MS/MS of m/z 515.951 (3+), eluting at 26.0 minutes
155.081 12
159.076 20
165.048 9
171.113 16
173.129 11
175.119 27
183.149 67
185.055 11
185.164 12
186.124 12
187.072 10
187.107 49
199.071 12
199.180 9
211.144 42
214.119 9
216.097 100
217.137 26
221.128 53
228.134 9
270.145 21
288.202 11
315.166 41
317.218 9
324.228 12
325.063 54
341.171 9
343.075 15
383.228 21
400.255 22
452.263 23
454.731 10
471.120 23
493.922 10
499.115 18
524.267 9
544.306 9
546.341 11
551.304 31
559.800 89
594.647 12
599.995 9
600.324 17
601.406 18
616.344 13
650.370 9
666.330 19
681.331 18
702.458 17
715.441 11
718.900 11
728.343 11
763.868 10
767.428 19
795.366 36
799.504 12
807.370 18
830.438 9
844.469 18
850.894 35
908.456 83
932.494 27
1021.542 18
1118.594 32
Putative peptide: TNVIPIIEDARHPA, very strong
Mods: none
Molecular formula: C68H112N20O21
Intensity explained: 38%
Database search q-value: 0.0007
Cleavage: one end was not made by the enzyme
Marked peaks:
m/z 216.097: b2
m/z 559.800: y10++
m/z 908.456: y8
m/z 187.107: y2
m/z 315.166: b3
m/z 795.366: y7
m/z 1118.594: y10
m/z 551.304: y5
m/z 666.330: y6
m/z 1021.542: y9
m/z 616.344: y11++
m/z 324.228: internal-IPI
m/z 199.071: b2-NH3
m/z 454.731: y8++

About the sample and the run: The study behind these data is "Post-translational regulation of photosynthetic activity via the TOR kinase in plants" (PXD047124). Sample from Nicotiana benthamiana. Sample details: material: leaf; treatment: vehicle (DMSO). The proteins had been digested by trypsin. Data were collected with HCD fragmentation on Q Exactive.